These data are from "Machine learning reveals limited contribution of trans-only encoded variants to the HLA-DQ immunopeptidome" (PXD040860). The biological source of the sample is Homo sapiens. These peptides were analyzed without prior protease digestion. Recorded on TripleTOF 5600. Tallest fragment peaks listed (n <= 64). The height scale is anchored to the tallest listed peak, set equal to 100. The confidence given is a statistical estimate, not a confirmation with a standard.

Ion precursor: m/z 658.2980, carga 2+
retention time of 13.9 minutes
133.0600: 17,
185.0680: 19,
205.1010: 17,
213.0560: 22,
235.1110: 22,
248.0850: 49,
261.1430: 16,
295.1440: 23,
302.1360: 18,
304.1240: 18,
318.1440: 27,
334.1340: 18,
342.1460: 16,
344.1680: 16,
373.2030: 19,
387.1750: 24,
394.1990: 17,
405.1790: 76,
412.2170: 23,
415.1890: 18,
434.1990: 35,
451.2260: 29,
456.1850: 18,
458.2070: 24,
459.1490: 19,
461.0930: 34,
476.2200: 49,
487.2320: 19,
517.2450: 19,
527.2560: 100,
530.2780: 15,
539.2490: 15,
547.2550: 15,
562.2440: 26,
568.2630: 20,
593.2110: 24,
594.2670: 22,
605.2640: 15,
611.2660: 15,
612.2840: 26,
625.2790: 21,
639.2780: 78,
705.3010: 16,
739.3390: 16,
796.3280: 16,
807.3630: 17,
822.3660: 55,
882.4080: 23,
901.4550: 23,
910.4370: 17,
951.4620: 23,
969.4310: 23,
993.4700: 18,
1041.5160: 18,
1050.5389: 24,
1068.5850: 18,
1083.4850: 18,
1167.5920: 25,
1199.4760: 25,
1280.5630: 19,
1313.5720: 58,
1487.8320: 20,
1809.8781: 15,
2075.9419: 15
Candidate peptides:
1. TAYASYPGASVDN (99%)
Bonds covered: 6 of 12
Neutral mass: 1314.581 Da
Fragment matches: 133.0600: y1; 248.0850: y2; 302.1360: internal-SVD; 318.1440: b3-H2O; 405.1790: internal-SYPG; 412.2170: internal-PGASV; 434.1990: y4; 476.2200: b5-H2O; 487.2320: y5-H2O; 562.2440: y6; 639.2780: b6-H2O; 822.3660: y8; 882.4080: b9; 969.4310: b10